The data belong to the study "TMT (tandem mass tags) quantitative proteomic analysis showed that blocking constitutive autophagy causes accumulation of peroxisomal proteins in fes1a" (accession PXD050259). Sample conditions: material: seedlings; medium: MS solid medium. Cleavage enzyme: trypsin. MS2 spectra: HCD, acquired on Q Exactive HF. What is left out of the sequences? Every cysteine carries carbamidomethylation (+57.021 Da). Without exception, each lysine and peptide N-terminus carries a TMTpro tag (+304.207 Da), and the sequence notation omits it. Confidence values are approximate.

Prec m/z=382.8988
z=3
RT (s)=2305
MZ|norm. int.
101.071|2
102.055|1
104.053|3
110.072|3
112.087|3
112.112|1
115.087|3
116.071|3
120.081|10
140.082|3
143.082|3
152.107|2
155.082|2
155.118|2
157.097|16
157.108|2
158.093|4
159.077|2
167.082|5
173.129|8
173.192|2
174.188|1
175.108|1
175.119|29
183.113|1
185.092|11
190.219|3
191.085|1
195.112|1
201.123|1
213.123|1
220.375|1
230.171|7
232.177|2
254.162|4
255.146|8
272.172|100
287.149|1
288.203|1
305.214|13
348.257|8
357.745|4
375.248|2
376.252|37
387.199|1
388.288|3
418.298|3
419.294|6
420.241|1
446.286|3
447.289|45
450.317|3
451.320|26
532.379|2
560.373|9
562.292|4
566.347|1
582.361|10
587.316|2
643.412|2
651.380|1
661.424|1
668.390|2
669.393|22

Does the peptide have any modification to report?
No reportable modification.

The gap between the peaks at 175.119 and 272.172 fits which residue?
The difference is 97.053, which corresponds to proline (P), residue mass 97.053.

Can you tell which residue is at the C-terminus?
R = arginine.

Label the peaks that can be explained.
{"175.119": "y1", "272.172": "y2", "387.199": "y3", "587.316": "y5", "376.252": "b1", "447.289": "b2", "560.373": "b3", "661.424": "b4", "157.108": "y1-H2O", "158.093": "y1-NH3", "254.162": "y2-H2O", "255.146": "y2-NH3", "643.412": "b4-H2O", "348.257": "a1", "419.294": "a2", "532.379": "a3", "173.129": "int(TV-CO)", "183.113": "int(TV-H2O)", "201.123": "int(TV)", "112.087": "imm R-NH3", "305.214": "tag ion"}

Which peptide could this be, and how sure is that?
AALTVDPR (99%)

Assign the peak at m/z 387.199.
Ion: y3. m/z: 387.199. Corresponds to the last 3 residues (DPR), charge 1+.